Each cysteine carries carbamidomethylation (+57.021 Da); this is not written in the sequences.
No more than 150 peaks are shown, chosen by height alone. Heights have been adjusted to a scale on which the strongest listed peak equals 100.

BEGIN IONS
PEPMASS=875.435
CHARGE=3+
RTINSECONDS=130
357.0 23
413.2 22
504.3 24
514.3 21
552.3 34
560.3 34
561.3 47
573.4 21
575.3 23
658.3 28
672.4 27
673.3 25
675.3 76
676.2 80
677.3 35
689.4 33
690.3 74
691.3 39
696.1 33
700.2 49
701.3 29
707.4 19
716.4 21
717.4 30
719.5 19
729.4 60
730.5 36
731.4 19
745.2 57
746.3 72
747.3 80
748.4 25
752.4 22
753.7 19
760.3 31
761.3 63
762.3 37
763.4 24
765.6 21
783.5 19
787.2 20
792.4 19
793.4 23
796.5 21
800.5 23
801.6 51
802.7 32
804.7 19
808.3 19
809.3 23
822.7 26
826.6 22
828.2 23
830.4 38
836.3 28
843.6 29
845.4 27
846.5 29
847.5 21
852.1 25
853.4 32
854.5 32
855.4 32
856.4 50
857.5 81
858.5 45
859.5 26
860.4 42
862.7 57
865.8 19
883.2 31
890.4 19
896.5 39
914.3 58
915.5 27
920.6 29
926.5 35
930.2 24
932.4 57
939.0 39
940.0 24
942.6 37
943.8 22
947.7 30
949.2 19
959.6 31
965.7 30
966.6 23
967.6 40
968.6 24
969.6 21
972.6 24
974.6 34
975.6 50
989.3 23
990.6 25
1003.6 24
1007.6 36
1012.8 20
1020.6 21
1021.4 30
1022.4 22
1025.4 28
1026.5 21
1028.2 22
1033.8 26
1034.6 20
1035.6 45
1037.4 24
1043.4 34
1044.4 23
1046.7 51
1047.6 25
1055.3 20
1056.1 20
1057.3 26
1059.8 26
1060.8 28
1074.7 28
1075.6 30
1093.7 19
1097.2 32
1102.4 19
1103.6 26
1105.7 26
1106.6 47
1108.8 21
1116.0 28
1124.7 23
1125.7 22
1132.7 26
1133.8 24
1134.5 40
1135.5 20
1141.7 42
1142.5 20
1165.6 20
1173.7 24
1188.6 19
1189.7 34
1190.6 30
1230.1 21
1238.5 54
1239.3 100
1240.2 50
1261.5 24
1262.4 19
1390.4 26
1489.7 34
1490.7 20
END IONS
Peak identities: none
Possible sequences: no peptide assigned

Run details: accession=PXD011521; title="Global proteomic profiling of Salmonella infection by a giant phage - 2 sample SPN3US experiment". Digest: trypsin. Mass spectrometer used: LTQ Orbitrap Velos. Expect fragment mass errors of up to 0.5 m/z.